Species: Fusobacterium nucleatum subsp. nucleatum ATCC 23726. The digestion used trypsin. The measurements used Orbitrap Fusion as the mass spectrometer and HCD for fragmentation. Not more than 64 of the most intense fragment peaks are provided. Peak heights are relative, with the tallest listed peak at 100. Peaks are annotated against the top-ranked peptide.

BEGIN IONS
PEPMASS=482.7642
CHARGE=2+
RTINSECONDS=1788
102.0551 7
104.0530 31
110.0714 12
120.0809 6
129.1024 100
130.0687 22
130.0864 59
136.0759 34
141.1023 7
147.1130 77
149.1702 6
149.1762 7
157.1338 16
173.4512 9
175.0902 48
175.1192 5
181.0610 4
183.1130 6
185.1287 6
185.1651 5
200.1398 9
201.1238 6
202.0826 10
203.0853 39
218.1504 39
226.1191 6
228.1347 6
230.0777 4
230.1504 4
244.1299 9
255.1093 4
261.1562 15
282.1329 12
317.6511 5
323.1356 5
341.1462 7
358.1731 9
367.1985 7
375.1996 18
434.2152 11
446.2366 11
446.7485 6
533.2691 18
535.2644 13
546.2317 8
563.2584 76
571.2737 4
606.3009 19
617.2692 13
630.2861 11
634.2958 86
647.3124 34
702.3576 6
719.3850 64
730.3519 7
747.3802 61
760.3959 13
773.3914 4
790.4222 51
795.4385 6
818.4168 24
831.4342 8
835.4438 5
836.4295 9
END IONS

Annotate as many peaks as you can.
y1 at 147.1130; y2 at 218.1504; b3 at 434.2152; b4 at 563.2584; b4^2+ at 282.1329; b5 at 634.2958; b5^2+ at 317.6511; b6 at 747.3802; b7 at 818.4168; y1-18 at 129.1024; y1-17 at 130.0864; y2-18 at 200.1398; y2-17 at 201.1238; b4-17 at 546.2317; b5-17 at 617.2692; b6-17 at 730.3519; a4 at 535.2644; a5 at 606.3009; a6 at 719.3850; a7 at 790.4222; internal AL-28 at 157.1338; internal AL at 185.1287; Imm-E at 102.0551; Imm-Y at 136.0759

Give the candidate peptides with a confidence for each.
{"RYNEALAK": "99%"}

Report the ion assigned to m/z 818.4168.
m/z 818.4168 is due to b7, that is, the first 7 residues (RYNEALA), charge 1+.